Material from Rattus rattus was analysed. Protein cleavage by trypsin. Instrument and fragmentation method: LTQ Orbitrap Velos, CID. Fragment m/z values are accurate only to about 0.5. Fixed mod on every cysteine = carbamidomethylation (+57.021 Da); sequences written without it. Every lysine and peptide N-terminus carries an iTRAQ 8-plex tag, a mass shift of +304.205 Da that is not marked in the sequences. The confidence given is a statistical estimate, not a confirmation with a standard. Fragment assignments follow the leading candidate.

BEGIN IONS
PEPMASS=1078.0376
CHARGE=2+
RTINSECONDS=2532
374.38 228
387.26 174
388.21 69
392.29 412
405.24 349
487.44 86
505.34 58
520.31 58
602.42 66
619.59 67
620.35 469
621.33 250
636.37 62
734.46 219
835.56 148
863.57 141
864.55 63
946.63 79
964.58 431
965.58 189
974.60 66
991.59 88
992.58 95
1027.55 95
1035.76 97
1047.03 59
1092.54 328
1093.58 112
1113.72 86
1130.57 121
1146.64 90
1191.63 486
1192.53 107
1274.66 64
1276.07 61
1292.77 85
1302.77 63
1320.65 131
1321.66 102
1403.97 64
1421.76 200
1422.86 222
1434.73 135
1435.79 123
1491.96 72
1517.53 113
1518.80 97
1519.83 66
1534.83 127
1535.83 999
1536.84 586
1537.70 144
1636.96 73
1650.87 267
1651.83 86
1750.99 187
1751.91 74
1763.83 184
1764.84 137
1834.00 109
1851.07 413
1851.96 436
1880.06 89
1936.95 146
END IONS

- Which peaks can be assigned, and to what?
  1535.83 (y13), 1536.84 (y13+i), 1191.63 (y10), 620.35 (b3), 964.58 (b6), 392.29 (b1), 405.24 (y3), 1092.54 (y9), 1650.87 (y14), 621.33 (y5), 1422.86 (b10+i), 734.46 (y6), 1421.76 (b10), 965.58 (b6+i), 1750.99 (b13), 1763.83 (y15), 387.26 (y3-H2O), 835.56 (b5), 863.57 (y7), 1764.84 (y15+i), 1434.73 (y12), 1320.65 (y11), 1534.83 (b11), 1435.79 (y12+i), 1093.58 (y9+i), 1192.53 (y10+i), 1321.66 (y11+i), 1035.76 (a7), 1518.80 (y13-NH3), 1146.64 (b8-H2O), 1880.06 (b14), 991.59 (y8), 1651.83 (y14+i), 487.44 (b2-H2O or y8-H2O²⁺), 1292.77 (b9), 946.63 (b6-H2O), 1751.91 (b13+i), 1519.83 (y13-NH3+i), 602.42 (b3-H2O), 974.60 (y8-NH3), 1274.66 (b9-H2O), 1302.77 (y11-H2O), 864.55 (y7+i), 520.31 (y4), 505.34 (b2)

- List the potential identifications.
  SLDTNEVTQEITDETR
Estimated confidence: 99%
Alternative assignments: n/a

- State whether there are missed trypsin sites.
  None were missed.

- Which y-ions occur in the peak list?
  y3, y4, y5, y6, y7, y8, y9, y10, y11, y12, y13, y14 and y15.

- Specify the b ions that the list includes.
  b1, b2, b3, b5, b6, b9, b10, b11, b13 and b14.